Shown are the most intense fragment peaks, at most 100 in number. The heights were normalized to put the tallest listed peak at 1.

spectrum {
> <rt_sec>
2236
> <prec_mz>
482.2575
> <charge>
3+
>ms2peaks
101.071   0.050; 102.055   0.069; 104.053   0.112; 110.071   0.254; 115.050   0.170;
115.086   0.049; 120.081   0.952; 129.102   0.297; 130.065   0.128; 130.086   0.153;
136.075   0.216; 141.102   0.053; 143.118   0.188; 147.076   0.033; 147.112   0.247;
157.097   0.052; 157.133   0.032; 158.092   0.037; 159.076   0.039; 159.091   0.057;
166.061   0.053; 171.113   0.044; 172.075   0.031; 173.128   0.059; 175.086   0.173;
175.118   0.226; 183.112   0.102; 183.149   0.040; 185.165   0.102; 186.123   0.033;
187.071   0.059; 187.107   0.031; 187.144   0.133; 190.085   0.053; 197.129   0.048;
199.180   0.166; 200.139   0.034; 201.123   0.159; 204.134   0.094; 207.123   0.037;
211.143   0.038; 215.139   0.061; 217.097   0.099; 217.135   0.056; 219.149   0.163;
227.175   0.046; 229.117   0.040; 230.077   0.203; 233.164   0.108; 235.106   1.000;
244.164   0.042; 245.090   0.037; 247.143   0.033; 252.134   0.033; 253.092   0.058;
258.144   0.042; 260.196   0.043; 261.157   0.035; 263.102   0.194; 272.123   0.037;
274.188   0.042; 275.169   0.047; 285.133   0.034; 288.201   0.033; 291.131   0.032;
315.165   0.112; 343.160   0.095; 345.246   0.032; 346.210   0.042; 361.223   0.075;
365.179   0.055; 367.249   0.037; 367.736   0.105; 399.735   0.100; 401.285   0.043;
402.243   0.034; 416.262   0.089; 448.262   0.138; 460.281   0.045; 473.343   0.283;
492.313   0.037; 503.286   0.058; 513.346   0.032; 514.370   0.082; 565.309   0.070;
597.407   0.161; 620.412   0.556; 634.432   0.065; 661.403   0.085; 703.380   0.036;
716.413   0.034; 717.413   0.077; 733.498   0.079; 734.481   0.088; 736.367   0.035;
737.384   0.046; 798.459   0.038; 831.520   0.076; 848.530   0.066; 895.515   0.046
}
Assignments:
| m/z | ion |
|---|---|
| 175.12 | y1 +R |
| 288.20 | y2 +I |
| 401.29 | y3 +I |
| 514.37 | y4 +I |
| 661.40 | y5 +M(+15.99) |
| 798.46 | y6 +H |
| 399.74 | y6++ |
| 895.52 | y7 +P |
| 448.26 | y7++ |
| 263.10 | b2 +DF |
| 158.09 | y1-NH3 |
| 597.41 | y5-CH4SO |
| 367.74 | y6-CH4SO++ |
| 831.52 | y7-CH4SO |
| 416.26 | y7-CH4SO++ |
| 245.09 | b2-H2O |
| 235.11 | a2 |
| 272.12 | int. SSP |
| 104.05 | imm. M |
| 110.07 | imm. H |
| 120.08 | imm. F |
Candidates, best first:
- DFLSSPHM(+15.99)IIIR | 0.99
Modifications: oxidation on M8
Formula: C65H105N17O18S
Precursor error: -2.6 ppm
Protein match: protein-synthesizing GTPase (PCOR1329_LOCUS14272, A0ABN9QS96)
Stretches of unproven order: D1-F2, L3-S5

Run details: Sample species: Prorocentrum donghaiense. Sample conditions: material: cells (field phytoplankton); setting: coastal sea, dinoflagellate bloom area; extract: tryptic peptides, high-pH reversed-phase fraction. enzyme=trypsin. MS instrument: Q Exactive HF | fragmentation: HCD.